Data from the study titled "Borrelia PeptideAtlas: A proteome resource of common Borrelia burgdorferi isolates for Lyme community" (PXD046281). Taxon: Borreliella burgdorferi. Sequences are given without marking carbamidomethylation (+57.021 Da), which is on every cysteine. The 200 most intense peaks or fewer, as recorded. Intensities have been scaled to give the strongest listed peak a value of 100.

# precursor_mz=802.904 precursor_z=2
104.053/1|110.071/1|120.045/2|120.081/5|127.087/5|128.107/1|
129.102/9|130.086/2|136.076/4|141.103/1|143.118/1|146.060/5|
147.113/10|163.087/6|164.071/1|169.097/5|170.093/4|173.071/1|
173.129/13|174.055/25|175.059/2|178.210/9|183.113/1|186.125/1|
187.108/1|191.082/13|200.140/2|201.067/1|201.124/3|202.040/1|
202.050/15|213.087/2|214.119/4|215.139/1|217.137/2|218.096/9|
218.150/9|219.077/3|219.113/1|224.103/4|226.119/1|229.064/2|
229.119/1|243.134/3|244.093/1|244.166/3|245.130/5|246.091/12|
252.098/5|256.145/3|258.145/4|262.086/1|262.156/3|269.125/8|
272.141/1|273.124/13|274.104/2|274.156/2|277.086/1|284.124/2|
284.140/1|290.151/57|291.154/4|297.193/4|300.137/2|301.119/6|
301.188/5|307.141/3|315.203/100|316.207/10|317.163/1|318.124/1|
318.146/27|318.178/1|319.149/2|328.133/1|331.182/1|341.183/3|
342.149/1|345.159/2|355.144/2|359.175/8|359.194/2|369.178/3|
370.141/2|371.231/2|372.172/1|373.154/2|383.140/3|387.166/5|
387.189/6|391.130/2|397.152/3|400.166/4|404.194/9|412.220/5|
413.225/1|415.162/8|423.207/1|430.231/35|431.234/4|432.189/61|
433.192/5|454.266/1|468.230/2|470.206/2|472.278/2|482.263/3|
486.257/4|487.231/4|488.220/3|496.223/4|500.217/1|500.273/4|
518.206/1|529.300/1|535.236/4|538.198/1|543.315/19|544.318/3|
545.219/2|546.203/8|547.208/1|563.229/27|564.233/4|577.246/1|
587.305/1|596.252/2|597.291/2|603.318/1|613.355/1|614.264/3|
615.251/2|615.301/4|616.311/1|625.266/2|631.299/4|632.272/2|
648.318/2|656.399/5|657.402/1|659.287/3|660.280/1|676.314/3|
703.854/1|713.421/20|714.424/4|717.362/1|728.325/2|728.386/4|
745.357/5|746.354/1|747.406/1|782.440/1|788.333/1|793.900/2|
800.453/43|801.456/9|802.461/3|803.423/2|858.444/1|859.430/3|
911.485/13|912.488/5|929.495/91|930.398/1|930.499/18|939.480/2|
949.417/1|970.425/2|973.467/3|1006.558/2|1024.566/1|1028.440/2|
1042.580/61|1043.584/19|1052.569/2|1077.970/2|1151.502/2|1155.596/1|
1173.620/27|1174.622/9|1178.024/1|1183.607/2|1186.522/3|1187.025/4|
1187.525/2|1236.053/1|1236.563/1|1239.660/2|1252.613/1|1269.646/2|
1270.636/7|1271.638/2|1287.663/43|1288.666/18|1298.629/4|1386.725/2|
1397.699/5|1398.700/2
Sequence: W[+15.9949]VNM[+15.9949]IESGIIDPAK
Probability: 99%
PTMs: oxidation on W1 and oxidation on M4 | Chemical formula: C71H113N17O23S | Intensity explained: 48% | Residues the ladder does not order: W1-M4
Assigned peaks: y1 (147.113) | y2 (218.150) | y3 (315.203) | y4 (430.231) | y5 (543.315) | y6 (656.399) | y7 (713.421) | y8 (800.453) | y9 (929.495) | y10 (1042.580) | b4 (563.229) | b5 (676.314) | b8 (949.417) | y1-H2O (129.102) | y1-NH3 (130.086) | y2-H2O (200.140) | y2-NH3 (201.124) | y3-H2O (297.193) | y4-H2O (412.220) | y8-H2O (782.440) | y9-H2O (911.485) | y10-H2O (1024.566) | y12-CH4SO (1239.660) | b2-H2O (284.140) | b4-H2O (545.219) | b4-NH3 (546.203) | b5-NH3 (659.287) | b6-NH3 (788.333) | a2 (274.156) | a4 (535.236) | a5 (648.318) | precursor-H2O++ (793.900) | internal-PA-CO (141.103) | internal-PA (169.097) | internal-VN-CO (186.125) | internal-DP (213.087) | internal-VN (214.119) | internal-IE-CO (215.139) | internal-ID (229.119) | internal-IE (243.134) | internal-SGI (258.145) | internal-NM[+15.9949] (262.086) | internal-ESG (274.104) | internal-DPA (284.124) | internal-SGII (371.231) | internal-IESG (387.189) | immonium M (104.053) | y3 13C (316.207) | y4-H2O 13C (413.225) | y4 13C (431.234) | y5 13C (544.318) | b4-NH3 13C (547.208) | b4 13C (564.233) | y6 13C (657.402) | b5-NH3 13C (660.280) | y7 13C (714.424) | y8 13C (801.456) | y8 13C2 (802.461) | y9-H2O 13C (912.488) | y9 13C (930.499) | y10 13C (1043.584)